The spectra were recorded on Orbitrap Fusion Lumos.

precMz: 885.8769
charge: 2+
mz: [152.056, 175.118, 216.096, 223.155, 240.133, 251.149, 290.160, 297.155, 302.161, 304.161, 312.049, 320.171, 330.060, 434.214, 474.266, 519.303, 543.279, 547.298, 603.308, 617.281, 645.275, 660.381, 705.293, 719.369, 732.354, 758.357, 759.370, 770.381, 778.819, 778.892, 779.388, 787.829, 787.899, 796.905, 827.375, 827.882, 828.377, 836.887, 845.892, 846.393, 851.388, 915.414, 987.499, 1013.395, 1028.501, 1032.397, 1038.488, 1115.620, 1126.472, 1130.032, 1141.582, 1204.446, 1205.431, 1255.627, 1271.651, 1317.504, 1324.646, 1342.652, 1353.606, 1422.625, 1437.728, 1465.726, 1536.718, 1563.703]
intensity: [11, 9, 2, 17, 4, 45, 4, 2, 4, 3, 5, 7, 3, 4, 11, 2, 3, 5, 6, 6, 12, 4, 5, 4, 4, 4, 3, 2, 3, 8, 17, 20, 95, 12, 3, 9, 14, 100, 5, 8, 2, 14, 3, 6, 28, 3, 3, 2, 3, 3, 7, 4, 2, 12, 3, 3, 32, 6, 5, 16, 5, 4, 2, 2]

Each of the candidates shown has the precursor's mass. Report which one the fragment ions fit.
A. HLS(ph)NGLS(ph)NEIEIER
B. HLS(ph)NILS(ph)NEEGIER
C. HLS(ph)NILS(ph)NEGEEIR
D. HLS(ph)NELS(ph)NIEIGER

HLS(ph)NILS(ph)NEEGIER, choice B. Tally of matched b and y ions: 4 for A, 12 for B, 10 for C and 6 for D.

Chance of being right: 99%
What each peak is: 836.887: parent-H3PO4++; 251.149: b2; 1028.501: y9-H3PO4; 223.155: a2; 1422.625: y12-H3PO4; 828.377: y7-H2O; 915.414: y8-H3PO4; 1255.627: y11-H3PO4; 645.275: b5; 474.266: y4; 175.118: y1; 846.393: y7; 320.171: b3-H3PO4; 1141.582: y10-H3PO4; 1013.395: y8; 603.308: y5; 617.281: a5; 547.298: b5-H3PO4; 1353.606: y11; 434.214: b4-H3PO4; 758.357: b6; 732.354: y6; 660.381: b6-H3PO4; 1126.472: y9; 827.375: b7-H3PO4; 304.161: y2; 759.370: b6 iso1